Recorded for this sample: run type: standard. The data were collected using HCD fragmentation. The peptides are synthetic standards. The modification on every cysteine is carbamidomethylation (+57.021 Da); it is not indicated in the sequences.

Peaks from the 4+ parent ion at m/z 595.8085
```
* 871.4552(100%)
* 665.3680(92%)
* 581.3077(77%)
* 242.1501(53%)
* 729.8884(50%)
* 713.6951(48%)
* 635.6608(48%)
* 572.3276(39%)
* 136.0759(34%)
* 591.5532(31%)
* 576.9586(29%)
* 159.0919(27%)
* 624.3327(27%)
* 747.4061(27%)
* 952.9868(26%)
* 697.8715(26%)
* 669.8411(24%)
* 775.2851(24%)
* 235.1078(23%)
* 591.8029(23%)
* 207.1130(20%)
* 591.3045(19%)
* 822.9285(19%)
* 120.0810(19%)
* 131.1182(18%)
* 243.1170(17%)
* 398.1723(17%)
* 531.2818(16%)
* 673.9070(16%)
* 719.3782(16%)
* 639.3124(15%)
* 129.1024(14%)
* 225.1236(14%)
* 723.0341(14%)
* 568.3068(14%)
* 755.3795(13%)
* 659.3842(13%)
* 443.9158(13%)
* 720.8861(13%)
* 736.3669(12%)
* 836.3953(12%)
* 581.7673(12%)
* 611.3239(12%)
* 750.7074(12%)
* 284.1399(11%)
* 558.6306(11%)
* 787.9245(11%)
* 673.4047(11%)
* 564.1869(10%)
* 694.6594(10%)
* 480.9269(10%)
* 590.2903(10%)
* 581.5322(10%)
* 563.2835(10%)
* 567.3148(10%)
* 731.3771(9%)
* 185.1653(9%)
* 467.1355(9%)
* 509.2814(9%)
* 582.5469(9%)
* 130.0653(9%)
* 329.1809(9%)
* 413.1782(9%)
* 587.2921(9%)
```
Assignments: {"871.4552": "y15^2", "665.3680": "y12^2", "581.3077": "y15^3", "242.1501": "b2", "729.8884": "y13^2", "713.6951": "y18^3", "635.6608": "y16^3", "572.3276": "y11^2", "136.0759": "imm(Y)", "591.5532": "precursor-17^4", "159.0919": "imm(W)", "952.9868": "y16^2", "235.1078": "int(SF)", "591.8029": "precursor-17^4 13C", "207.1130": "int(SF-28)", "591.3045": "precursor-18^4", "822.9285": "y14^2", "120.0810": "imm(F)", "398.1723": "int(SFY)", "639.3124": "b5", "129.1024": "y1-18", "225.1236": "b2-17", "659.3842": "y6", "443.9158": "y12^3", "720.8861": "y13-18^2", "736.3669": "b6", "284.1399": "int(PW)", "329.1809": "b3"}
Proposed peptides:
#1 LQSFYPWEWGEKGISTARPK, probability 90%
Monoisotopic mass: 2379.2012 Da; Precursor mass error: +1.6 ppm; Bond coverage: 9 of 19; Measured neutral mass: 2379.205 Da; Residues the ladder does not order: L1-Q2, G10-I14, S15-K20